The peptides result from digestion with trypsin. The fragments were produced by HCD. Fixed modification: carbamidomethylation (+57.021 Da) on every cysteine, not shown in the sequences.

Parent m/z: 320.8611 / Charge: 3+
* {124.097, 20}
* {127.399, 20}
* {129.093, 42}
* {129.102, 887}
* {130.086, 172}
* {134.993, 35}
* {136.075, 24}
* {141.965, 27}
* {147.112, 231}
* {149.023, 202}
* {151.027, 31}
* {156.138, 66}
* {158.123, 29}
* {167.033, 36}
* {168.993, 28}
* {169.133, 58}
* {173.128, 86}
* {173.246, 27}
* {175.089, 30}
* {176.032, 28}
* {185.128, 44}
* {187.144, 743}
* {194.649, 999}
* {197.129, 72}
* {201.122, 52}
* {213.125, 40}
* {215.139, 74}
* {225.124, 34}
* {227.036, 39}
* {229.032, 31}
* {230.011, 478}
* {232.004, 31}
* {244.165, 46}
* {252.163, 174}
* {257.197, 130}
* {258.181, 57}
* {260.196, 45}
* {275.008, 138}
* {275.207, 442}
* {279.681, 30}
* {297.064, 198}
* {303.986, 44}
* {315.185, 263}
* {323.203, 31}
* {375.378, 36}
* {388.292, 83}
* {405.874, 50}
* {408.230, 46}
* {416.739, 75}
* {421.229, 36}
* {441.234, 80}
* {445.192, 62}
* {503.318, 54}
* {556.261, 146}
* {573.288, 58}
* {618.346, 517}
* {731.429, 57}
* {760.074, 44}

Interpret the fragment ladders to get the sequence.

The neutral mass calculated from the precursor m/z 320.8611 and charge 3+ is 959.561 Da.

y ladder from the C-terminus, baseline water + proton = 19.018:
y1 147.112: +128.094 = K
y2 275.207: +128.095 = K
y3 388.292: +113.085 = L/I
y4 503.318: +115.026 = D
y5 618.346: +115.028 = D
y6 731.429: +113.083 = L/I
From the last y ion to the intact peptide (MH+): 229.14 = possibly K + T

Reading, N- to C-terminus: <gap 229.14>LDDLKK (unresolved stretches are given as masses). Each L may be isoleucine.

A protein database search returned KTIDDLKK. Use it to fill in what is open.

KT accounts for the 229.14 gap (calc. 229.143).
Its calculated mass is 959.565 Da, and the precursor gives 959.561.

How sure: 99%
Marked peaks:
147.11  y1
275.21  y2
388.29  y3
194.65  y3 2+
503.32  y4
252.16  y4 2+
618.35  y5
731.43  y6
416.74  y7 2+
573.29  b5
129.10  y1-H2O
130.09  y1-NH3
257.20  y2-H2O
258.18  y2-NH3
408.23  y7-NH3 2+
213.13  b2-NH3
441.23  b4-NH3
556.26  b5-NH3
315.19  precursor-NH3 3+
187.14  int TI-CO
197.13  int TI-H2O
215.14  int TI
445.19  int TIDD